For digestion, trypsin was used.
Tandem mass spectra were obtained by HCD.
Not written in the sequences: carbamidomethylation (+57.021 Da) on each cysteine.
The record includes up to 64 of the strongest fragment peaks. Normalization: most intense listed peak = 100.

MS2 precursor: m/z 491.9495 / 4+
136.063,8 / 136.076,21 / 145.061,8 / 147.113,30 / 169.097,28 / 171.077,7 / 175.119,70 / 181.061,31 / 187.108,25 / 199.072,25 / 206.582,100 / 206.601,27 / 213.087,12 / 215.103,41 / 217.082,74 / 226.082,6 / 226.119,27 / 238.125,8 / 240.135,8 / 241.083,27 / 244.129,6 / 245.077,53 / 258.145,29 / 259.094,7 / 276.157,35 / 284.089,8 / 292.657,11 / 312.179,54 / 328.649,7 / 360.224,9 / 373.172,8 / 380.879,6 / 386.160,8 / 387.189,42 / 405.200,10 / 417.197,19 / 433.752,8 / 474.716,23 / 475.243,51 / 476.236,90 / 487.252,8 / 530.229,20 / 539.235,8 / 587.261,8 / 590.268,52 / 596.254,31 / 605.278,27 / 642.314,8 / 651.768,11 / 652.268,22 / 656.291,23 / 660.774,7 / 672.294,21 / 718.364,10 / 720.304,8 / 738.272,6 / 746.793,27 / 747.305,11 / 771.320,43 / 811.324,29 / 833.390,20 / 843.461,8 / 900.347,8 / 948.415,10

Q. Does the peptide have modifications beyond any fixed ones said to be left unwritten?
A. No modifications to list.

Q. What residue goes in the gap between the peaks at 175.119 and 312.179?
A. The interval measures 137.060 and matches histidine (H), residue mass 137.059.

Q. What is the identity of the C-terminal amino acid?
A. R, arginine.

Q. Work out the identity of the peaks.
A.
ion	m/z
y1	175.119
y2	312.179
y4	590.268
y3	475.243
b2	215.103
y9^2	596.254
y13^2	811.324
y12^2	746.793
a2	187.108
y7^2	474.716
y10-17^2	652.268
immonium Y	136.076
y8-18^2	530.229
y6	833.390
y6^2	417.197
y10-18^2	651.768
y5	718.364
y7	948.415
y3^2	238.125
y8^2	539.235
y10^2	660.774

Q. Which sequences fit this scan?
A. VDEEGDENEDDKDYHR (near certain)

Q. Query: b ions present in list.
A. b2.

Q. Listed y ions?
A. y1, y2, y3, y4, y5, y6, y7, y8, y9, y10, y12 and y13.

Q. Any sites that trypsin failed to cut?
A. 1: after K12.

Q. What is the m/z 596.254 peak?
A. m/z 596.254 = y9^2; the last 9 residues (NEDDKDYHR), charge 2+.